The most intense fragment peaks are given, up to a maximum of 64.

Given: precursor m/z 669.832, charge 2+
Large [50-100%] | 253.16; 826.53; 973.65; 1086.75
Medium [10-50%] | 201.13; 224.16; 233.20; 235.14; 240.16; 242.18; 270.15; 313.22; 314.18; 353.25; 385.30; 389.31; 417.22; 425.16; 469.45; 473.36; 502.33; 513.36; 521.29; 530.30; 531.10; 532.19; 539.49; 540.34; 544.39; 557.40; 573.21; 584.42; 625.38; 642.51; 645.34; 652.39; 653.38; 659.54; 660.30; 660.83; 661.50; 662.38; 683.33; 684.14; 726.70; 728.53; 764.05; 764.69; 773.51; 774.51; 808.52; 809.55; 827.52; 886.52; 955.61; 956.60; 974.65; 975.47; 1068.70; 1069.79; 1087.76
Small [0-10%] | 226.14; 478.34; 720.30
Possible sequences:
#1 EALKDPGDFLFS [near certain, 99%]
Modifications: none | Bonds covered: 5 of 11 | Neutral mass: 1337.649 Da
Peak assignments:
mz,ion
201.13,b2
235.14,y2-H2O
253.16,y2
513.36,y4
539.49,b5-H2O
557.40,b5
660.83,parent-H2O++
808.52,b8-H2O
809.55,b8-H2O isotope
826.53,b8
827.52,b8 isotope
955.61,b9-H2O
956.60,b9-H2O isotope
973.65,b9
974.65,b9 isotope
1068.70,b10-H2O
1069.79,b10-H2O isotope
1086.75,b10
1087.76,b10 isotope

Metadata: The specimen is from Arabidopsis thaliana. Conditions of this sample: genotype: DCS4 overexpression (Flag tag); treatment: immunoprecipitation bait DCS4 (Flag tag). Proteolysis: trypsin. Acquisition: HCD on Orbitrap Fusion. Fragment tolerance: 0.5 m/z.